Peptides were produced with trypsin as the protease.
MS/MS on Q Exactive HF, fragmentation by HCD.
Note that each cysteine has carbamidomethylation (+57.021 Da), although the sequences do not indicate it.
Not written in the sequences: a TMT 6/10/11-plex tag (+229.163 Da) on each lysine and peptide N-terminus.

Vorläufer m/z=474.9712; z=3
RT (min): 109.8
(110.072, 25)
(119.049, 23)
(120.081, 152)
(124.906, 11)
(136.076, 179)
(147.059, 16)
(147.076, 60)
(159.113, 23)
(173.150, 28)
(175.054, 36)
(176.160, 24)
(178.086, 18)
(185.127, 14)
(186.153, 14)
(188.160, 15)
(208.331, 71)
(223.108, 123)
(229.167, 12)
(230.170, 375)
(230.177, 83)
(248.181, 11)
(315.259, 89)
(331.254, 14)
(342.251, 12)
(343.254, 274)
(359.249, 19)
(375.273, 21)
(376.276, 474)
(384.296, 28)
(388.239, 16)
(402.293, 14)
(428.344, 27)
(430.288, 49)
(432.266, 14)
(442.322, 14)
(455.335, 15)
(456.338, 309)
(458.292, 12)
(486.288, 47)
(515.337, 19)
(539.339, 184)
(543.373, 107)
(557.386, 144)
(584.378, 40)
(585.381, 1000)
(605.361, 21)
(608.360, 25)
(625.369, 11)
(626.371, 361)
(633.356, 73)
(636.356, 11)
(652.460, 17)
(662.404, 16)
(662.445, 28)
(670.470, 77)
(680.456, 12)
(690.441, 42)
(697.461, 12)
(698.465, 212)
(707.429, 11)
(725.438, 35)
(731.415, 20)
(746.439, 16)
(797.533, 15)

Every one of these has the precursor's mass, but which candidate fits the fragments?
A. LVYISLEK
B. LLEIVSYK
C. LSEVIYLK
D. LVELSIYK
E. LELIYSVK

B, namely LLEIVSYK. How many b and y ions does each candidate match? 3 for A, 9 for B, 3 for C, 4 for D and 5 for E.

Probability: 99%
Matched peaks: 376.276 = y1; 539.339 = y2; 626.371 = y3; 725.438 = y4; 343.254 = b1; 456.338 = b2; 585.381 = b3; 698.465 = b4; 797.533 = b5; 359.249 = y1-17; 608.360 = y3-18; 707.429 = y4-18; 680.456 = b4-18; 315.259 = a1; 428.344 = a2; 557.386 = a3; 670.470 = a4; 136.076 = Imm-Y; 230.170 = tag ion